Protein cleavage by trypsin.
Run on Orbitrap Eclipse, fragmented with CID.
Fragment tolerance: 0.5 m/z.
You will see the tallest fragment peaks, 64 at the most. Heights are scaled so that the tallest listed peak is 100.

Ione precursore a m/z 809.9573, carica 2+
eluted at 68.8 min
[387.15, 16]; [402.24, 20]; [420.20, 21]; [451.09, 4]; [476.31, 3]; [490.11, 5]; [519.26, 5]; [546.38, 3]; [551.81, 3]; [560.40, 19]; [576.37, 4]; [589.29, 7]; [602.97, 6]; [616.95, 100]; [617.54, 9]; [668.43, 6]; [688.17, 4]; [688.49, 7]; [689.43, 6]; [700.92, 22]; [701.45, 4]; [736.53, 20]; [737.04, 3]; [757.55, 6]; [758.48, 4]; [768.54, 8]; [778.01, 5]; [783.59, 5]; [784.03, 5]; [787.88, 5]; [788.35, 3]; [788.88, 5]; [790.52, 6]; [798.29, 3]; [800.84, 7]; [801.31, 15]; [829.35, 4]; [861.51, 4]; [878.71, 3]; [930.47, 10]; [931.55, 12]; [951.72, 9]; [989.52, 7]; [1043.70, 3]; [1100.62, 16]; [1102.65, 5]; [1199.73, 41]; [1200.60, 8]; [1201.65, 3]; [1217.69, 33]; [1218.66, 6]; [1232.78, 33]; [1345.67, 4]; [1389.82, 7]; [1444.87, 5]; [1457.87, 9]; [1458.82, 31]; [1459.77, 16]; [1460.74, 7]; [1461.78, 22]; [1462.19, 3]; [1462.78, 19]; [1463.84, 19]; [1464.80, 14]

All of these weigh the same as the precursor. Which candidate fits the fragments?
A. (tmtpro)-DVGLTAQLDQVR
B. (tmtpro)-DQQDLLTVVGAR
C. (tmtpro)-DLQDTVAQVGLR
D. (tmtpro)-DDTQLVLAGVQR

Answer: A
Totals of matched b and y ions: 18 for A, 5 for B, 3 for C and 5 for D.

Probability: 99%
Fragment matches: [(402.24, "y3"), (930.47, "y8"), (1043.70, "y9"), (1100.62, "y10"), (1199.73, "y11"), (420.20, "b1"), (519.26, "b2"), (576.37, "b3"), (689.43, "b4"), (790.52, "b5"), (861.51, "b6"), (989.52, "b7"), (1102.65, "b8"), (1217.69, "b9"), (1345.67, "b10"), (1444.87, "b11"), (1218.66, "b9 iso1")]